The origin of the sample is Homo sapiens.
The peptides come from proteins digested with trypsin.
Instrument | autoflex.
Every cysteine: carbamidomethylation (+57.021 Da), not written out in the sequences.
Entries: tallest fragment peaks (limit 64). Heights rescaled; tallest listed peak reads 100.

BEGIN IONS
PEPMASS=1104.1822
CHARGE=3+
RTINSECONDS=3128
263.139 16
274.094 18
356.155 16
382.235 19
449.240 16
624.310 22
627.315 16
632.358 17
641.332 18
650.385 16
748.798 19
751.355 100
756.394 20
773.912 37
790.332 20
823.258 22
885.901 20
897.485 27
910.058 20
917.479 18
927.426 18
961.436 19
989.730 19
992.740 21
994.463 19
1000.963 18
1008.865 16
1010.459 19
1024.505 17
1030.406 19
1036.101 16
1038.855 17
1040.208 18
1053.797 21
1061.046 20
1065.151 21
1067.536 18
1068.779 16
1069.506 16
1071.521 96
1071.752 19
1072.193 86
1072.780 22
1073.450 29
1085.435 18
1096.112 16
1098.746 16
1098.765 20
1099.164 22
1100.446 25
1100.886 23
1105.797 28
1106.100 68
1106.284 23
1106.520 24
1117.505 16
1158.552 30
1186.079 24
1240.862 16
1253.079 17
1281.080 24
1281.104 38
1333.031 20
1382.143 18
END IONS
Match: AEPPASPTPPS[Phospho]PPPPPS[Phospho]PPASPSLPPAGAIDTR, speculative
Precursor neutral mass: 3309.525 Da
Fragment annotation:
- 449.24: y9^2
- 641.33: y13^2
- 751.36: b8
- 773.91: y16^2
- 897.49: y9
- 994.46: y20-NH3^2
- 1071.52: precursor-H3PO4^3